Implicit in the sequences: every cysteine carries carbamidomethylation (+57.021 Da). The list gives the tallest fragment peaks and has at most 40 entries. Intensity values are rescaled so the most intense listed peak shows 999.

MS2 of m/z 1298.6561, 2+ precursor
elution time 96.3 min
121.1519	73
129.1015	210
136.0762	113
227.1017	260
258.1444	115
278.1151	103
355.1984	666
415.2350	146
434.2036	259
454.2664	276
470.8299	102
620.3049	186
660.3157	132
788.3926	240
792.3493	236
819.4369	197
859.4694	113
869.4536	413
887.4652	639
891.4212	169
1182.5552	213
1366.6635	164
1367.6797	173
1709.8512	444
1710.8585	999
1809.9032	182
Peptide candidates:
* VGYNPEKVPFVAISGFVGDNMVEK (confidence 0.90)
Modified residues: none | Monoisotopic mass: 2595.3043 Da | Mass error: -2.6 ppm | Bond coverage: 7 of 23 | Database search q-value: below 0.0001 | Organism: Toxoplasma gondii | Order not shown by the fragments: V1-N4, P5-K7, P9-V11, A12-F16, G18-D19, N20-K24
Explained peaks: 129.10 a2, 136.08 imm. Y, 227.10 internal PE, 258.14 y2-18, 278.12 internal YN, 355.20 internal PEK, 415.24 internal PFVA, 434.20 b4, 454.27 internal PEKV, 620.30 y5, 788.39 b7, 792.35 y7, 859.47 a8, 869.45 b8-18, 887.47 b8, 891.42 y8, 1366.66 y13, 1709.85 y16

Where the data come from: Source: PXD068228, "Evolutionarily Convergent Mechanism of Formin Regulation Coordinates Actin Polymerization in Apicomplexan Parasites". The analysed material came from Toxoplasma gondii ME49. Bead-bound proteins boiled in reducing buffer, partly separated on 12% Bis-Tris gel, Coomassie-stained, excised, reduced, alkylated, trypsin-digested in gel; 2 h C18 nanoLC on Orbitrap Eclipse, data-dependent HCD MS2. Conditions of this sample: strain: ME49; extract: in-gel tryptic digest. The sample was digested using trypsin. The peptides were measured on Orbitrap Eclipse.